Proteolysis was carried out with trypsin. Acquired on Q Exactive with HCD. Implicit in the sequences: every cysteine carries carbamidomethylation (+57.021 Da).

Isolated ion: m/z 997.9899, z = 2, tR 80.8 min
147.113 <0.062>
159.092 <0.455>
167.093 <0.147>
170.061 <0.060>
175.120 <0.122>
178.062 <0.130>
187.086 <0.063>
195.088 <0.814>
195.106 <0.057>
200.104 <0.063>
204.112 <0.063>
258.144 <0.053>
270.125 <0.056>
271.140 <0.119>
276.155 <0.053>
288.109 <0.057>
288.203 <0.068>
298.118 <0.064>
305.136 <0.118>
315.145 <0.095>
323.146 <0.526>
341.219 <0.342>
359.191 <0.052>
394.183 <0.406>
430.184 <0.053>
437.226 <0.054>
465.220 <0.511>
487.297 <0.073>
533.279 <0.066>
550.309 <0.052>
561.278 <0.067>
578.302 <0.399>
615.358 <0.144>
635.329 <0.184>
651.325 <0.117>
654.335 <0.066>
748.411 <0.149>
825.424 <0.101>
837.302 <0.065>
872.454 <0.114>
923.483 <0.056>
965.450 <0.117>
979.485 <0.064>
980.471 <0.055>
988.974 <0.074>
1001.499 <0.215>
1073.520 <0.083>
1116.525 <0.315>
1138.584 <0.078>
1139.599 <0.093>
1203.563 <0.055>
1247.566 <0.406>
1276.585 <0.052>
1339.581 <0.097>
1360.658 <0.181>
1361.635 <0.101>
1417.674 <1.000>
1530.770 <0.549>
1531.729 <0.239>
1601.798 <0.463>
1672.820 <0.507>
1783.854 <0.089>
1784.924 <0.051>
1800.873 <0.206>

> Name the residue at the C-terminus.
Arginine (R)

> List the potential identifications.
GHQAALGLMDEQEQAQLR
Confidence: 0.99

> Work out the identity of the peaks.
175.120,y1
288.203,y2
487.297,y4
615.358,y5
872.454,y7
1001.499,y8
1116.525,y9
1247.566,y10
1360.658,y11
1417.674,y12
1530.770,y13
1601.798,y14
1672.820,y15
1800.873,y16
195.088,b2
323.146,b3
394.183,b4
465.220,b5
578.302,b6
635.329,b7
748.411,b8
1783.854,y16-NH3
305.136,b3-H2O
561.278,b6-NH3
167.093,a2
437.226,a5
550.309,a6
988.974,prec-H2O++
200.104,internal QA
271.140,internal QAA

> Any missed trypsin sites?
None present.